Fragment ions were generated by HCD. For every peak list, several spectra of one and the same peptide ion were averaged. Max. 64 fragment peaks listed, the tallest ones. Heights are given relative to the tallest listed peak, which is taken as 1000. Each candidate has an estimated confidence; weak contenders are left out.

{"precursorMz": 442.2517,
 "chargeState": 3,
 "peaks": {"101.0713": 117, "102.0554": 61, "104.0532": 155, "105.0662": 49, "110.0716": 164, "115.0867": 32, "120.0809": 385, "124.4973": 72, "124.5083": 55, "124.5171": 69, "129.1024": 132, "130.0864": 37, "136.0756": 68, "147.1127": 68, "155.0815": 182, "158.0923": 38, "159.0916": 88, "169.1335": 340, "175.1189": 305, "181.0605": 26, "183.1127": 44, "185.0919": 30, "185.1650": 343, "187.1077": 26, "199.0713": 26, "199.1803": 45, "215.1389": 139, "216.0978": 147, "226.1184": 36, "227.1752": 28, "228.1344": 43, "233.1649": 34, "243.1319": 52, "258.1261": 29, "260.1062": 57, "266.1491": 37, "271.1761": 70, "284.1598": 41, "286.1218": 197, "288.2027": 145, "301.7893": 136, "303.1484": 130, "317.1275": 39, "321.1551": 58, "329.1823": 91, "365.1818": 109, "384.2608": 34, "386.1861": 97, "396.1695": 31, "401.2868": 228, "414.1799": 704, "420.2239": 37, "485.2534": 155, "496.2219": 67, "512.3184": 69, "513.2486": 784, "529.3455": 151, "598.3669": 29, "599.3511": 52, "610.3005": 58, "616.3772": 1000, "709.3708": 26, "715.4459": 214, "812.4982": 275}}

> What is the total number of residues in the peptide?
Its length is 12 residues.

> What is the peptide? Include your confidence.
{"PGMQVPVSQLIR": "99%"}

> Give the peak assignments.
m/z 616.3772: y5
m/z 513.2486: b5
m/z 414.1799: b4
m/z 175.1189: y1
m/z 812.4982: y7
m/z 401.2868: y3
m/z 715.4459: y6
m/z 286.1218: b3
m/z 155.0815: b2
m/z 485.2534: a5
m/z 104.0532: immonium M
m/z 529.3455: y4
m/z 216.0978: internal-SQ
m/z 288.2027: y2
m/z 101.0713: immonium Q
m/z 386.1861: a4
m/z 329.1823: internal-SQL
m/z 271.1761: y2-NH3
m/z 512.3184: y4-NH3
m/z 496.2219: b5-NH3
m/z 610.3005: b6
m/z 260.1062: internal-MQ
m/z 599.3511: y5-NH3
m/z 199.1803: internal-LI-CO
m/z 228.1344: internal-QV
m/z 284.1598: internal-PVS
m/z 317.1275: internal-GMQ
m/z 158.0923: y1-NH3
m/z 266.1491: internal-PVS-H2O
m/z 384.2608: y3-NH3
m/z 396.1695: b4-H2O
m/z 598.3669: y5-H2O
m/z 258.1261: a3
m/z 227.1752: internal-LI
m/z 187.1077: internal-VS
m/z 709.3708: b7

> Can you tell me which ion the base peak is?
That's y5 at m/z 616.3772, in other words the last 5 residues (SQLIR), charge 1+.

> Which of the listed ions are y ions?
y1, y2, y3, y4, y5, y6 and y7.